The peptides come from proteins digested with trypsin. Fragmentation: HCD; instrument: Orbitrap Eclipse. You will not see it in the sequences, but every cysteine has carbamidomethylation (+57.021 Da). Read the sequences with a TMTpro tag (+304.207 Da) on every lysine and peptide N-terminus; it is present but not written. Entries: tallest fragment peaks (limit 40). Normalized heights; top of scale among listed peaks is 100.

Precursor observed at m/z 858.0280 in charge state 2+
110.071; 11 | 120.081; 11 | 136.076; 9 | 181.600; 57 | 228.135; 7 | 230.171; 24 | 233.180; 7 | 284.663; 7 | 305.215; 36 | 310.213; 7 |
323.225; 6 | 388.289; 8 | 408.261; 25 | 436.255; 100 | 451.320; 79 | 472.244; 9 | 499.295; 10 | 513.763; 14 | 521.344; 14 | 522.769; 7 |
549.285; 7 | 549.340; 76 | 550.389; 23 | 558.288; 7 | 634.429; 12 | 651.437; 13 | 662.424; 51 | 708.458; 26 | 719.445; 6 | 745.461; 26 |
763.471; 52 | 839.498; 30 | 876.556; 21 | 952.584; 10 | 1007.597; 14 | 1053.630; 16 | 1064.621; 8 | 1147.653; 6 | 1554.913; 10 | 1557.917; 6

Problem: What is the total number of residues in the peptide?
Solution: The peptide has 10 residues.

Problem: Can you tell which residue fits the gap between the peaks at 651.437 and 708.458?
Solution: Gap 57.021: glycine (G), residue mass 57.021.

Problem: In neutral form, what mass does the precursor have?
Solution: Computed: 1714.041 Da. Method: (m/z − 1.00728) × 2.

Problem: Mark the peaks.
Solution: 451.320 y1, 550.389 y2, 651.437 y3, 708.458 y4, 839.498 y5, 952.584 y6, 1053.630 y7, 436.255 b1, 549.340 b2, 662.424 b3, 763.471 b4, 876.556 b5, 1007.597 b6, 1064.621 b7, 745.461 b4-H2O, 1147.653 b8-H2O, 408.261 a1, 521.344 a2, 634.429 a3, 305.215 intact tag

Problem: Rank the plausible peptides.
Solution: MLITIMGTVK 99%

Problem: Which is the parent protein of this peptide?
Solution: Galectin-3 (Lgals3, P16110), residues 144 to 153.

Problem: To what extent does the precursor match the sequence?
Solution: The expected m/z is 858.0264, making the error +1.9 ppm.

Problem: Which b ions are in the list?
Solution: b1, b2, b3, b4, b5, b6 and b7.

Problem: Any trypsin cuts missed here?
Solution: Missed sites: 0.